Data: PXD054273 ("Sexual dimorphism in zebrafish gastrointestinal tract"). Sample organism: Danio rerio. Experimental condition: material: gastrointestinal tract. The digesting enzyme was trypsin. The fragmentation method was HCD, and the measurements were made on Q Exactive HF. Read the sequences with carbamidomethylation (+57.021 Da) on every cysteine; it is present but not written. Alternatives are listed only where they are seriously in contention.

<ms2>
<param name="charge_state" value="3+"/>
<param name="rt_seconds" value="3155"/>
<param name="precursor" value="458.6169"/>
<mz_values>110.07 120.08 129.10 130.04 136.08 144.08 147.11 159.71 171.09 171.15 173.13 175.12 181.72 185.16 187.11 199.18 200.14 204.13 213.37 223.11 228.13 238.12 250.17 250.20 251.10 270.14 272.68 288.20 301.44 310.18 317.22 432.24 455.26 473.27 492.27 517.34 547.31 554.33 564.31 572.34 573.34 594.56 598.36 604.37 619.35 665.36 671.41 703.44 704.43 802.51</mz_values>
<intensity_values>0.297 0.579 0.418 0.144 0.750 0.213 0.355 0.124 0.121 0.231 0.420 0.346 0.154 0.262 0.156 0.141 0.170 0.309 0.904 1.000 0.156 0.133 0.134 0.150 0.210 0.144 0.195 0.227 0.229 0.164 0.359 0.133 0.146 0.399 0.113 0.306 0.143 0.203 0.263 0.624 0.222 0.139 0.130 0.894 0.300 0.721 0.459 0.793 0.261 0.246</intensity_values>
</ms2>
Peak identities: y1-H2O+ = 129.10 | y1+ = 147.11 | y2-NH3+ = 187.11 | y2+ = 204.13 | b5-H2O++ = 228.13 | y5-H2O++ = 250.17 | y3+ = 317.22 | b5-H2O+ = 455.26 | b5+ = 473.27 | y5+ = 517.34 | b6-H2O+ = 554.33 | b6+ = 572.34 | y6+ = 604.37 | b7+ = 671.41 | y7+ = 703.44 | y8+ = 802.51
Candidates, best first:
- SKGSIVVVSSLLGK 99%
Mods: none; Elemental formula: C61H112N16O19; Theoretical neutral mass: 1372.8290 Da; Explained intensity: 38%; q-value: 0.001; From protein: Hydroxysteroid 11-beta-dehydrogenase 1-like protein (hsd11b1l, Q6PUF3); Location: 160-173; Protein's organism: Danio rerio